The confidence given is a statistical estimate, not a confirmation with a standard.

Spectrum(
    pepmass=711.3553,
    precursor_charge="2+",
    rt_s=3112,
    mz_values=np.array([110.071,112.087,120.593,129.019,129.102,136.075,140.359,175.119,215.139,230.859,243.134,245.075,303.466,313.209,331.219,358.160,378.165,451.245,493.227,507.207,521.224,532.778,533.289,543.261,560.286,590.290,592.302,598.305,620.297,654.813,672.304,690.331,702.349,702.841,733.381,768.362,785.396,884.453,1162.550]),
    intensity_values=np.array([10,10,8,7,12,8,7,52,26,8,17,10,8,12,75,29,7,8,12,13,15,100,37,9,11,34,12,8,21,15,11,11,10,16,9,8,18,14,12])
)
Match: IEDYVLENDRR [high]
Modifications: none
Molecular formula: C60H96N18O22
Calculated monoisotopic mass: 1420.6947 Da
Backbone bonds with an ion: 9 of 10
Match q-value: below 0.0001
Species: Bacillus atrophaeus
Observed mass: 1420.696 Da
Residues the ladder does not order: N8-D9
What each peak is: {"immonium R-NH3": 112.087, "immonium Y": 136.075, "y1": 175.119, "a2": 215.139, "b2": 243.134, "int. ED": 245.075, "y2-H2O": 313.209, "y2": 331.219, "b3": 358.160, "int. DYV": 378.165, "y7++": 451.245, "a4": 493.227, "int. EDYV": 507.207, "b4": 521.224, "y8++": 532.778, "y4-NH3": 543.261, "y4": 560.286, "y9++": 590.290, "b5": 620.297, "y10++": 654.813, "y5-NH3": 672.304, "prec-H2O++": 702.349, "prec-NH3++": 702.841, "b6": 733.381, "y6-NH3": 785.396, "y7-NH3": 884.453, "y9-NH3": 1162.550}

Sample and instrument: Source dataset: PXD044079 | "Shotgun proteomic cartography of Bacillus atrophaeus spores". Sample origin: Bacillus atrophaeus ATCC 9372. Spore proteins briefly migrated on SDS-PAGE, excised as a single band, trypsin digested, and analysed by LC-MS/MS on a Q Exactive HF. Sample conditions: strain: ATCC 9372; material: spores; extract: SDS-PAGE single band, trypsin digest. The proteins were cleaved with trypsin. The instrument in this experiment was Q Exactive HF.